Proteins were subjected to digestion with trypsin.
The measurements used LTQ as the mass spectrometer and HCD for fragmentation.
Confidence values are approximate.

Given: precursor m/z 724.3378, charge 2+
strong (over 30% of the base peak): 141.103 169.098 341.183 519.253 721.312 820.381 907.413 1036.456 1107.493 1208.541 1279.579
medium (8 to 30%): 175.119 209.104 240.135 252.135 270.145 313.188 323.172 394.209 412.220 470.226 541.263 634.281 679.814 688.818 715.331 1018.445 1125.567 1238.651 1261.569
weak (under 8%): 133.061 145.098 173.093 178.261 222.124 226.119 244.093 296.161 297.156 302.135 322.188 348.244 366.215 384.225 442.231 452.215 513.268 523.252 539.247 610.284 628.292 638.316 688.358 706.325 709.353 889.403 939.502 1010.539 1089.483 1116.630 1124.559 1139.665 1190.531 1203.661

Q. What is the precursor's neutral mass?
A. A neutral mass of 1446.661 Da follows from (m/z − 1.00728) × 2.

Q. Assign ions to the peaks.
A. a2 141.103 | int AT-CO 145.098 | b2 169.098 | int AT 173.093 | y1 175.119 | b3-H2O 222.124 | b3 240.135 | int PAT-H2O 252.135 | int PAT 270.145 | int TAE 302.135 | a4 313.188 | b4-H2O 323.172 | b4 341.183 | a5 384.225 | b5-H2O 394.209 | b5 412.220 | int PATAE 470.226 | a6 513.268 | y4 519.253 | b6-H2O 523.252 | b6 541.263 | b7-H2O 610.284 | b7 628.292 | y5 634.281 | y13-H2O 2+ 679.814 | y13 2+ 688.818 | b8-H2O 709.353 | prec-H2O 2+ 715.331 | y6 721.312 | y7 820.381 | y8-H2O 889.403 | y8 907.413 | y9-H2O 1018.445 | y9 1036.456 | y10-H2O 1089.483 | y10 1107.493 | y11-H2O 1190.531 | y11 1208.541 | y12-H2O 1261.569 | y12 1279.579

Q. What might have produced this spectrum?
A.
1. APATAESVSDSQER (confidence 0.99)

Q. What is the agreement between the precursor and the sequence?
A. Theory gives m/z 724.3366; the error is then +1.6 ppm.

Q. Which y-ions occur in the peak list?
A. y1, y4, y5, y6, y7, y8, y9, y10, y11, y12 and y13.

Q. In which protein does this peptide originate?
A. Hypothetical conserved protein (RHE_CH01650, Q2K9N7), residues 54 to 67.

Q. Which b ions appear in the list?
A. b2, b3, b4, b5, b6 and b7.